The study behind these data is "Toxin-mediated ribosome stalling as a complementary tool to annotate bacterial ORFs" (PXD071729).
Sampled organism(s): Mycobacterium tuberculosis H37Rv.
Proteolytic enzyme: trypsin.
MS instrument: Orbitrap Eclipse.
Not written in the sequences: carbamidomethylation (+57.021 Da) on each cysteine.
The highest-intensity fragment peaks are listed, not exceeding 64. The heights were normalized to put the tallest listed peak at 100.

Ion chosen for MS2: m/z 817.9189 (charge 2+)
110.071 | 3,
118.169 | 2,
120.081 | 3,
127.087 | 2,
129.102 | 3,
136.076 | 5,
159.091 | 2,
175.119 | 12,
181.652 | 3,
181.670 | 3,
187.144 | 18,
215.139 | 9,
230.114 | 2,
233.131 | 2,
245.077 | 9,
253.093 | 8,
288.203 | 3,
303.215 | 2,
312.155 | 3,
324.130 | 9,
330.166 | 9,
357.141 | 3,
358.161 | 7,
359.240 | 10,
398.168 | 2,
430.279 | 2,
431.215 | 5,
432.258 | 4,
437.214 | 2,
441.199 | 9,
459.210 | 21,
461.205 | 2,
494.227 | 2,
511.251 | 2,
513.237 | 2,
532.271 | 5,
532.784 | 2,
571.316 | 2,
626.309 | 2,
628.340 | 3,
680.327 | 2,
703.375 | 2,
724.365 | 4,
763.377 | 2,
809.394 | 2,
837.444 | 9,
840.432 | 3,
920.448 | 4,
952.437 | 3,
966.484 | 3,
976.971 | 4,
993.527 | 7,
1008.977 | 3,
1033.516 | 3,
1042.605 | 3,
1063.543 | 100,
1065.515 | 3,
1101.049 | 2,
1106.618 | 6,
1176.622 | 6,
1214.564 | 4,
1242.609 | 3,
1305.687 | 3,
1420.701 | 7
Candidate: TIDEIPELYESAVR - 0.99
Modified residues: none | Elemental formula: C72H115N17O26 | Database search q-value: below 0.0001 | Source protein: Biotin-dependent acyl-coenzyme A carboxylase alpha3 subunit (accA3, P96890)
Marked peaks:
110.071 | 3 ?,
118.169 | 2 ?,
120.081 | 3 ?,
127.087 | 2 ?,
129.102 | 3 ?,
136.076 | 5 imm(Y),
159.091 | 2 ?,
175.119 | 12 y1,
181.652 | 3 ?,
181.670 | 3 ?,
187.144 | 18 a2,
215.139 | 9 b2,
230.114 | 2 ?,
233.131 | 2 ?,
245.077 | 9 DE internal,
253.093 | 8 ?,
288.203 | 3 ?,
303.215 | 2 ?,
312.155 | 3 b3-H2O,
324.130 | 9 ?,
330.166 | 9 b3,
357.141 | 3 ?,
358.161 | 7 IDE internal,
359.240 | 10 ?,
398.168 | 2 ?,
430.279 | 2 ?,
431.215 | 5 a4,
432.258 | 4 y4,
437.214 | 2 ?,
441.199 | 9 b4-H2O,
459.210 | 21 b4,
461.205 | 2 ?,
494.227 | 2 ?,
511.251 | 2 ?,
513.237 | 2 ?,
532.271 | 5 y9++,
532.784 | 2 ?,
571.316 | 2 ?,
626.309 | 2 ?,
628.340 | 3 ?,
680.327 | 2 ?,
703.375 | 2 ?,
724.365 | 4 y6,
763.377 | 2 ?,
809.394 | 2 precursor-NH3++,
837.444 | 9 y7,
840.432 | 3 ?,
920.448 | 4 ?,
952.437 | 3 ?,
966.484 | 3 y8,
976.971 | 4 ?,
993.527 | 7 ?,
1008.977 | 3 ?,
1033.516 | 3 ?,
1042.605 | 3 ?,
1063.543 | 100 y9,
1065.515 | 3 ?,
1101.049 | 2 ?,
1106.618 | 6 ?,
1176.622 | 6 y10,
1214.564 | 4 ?,
1242.609 | 3 ?,
1305.687 | 3 y11,
1420.701 | 7 y12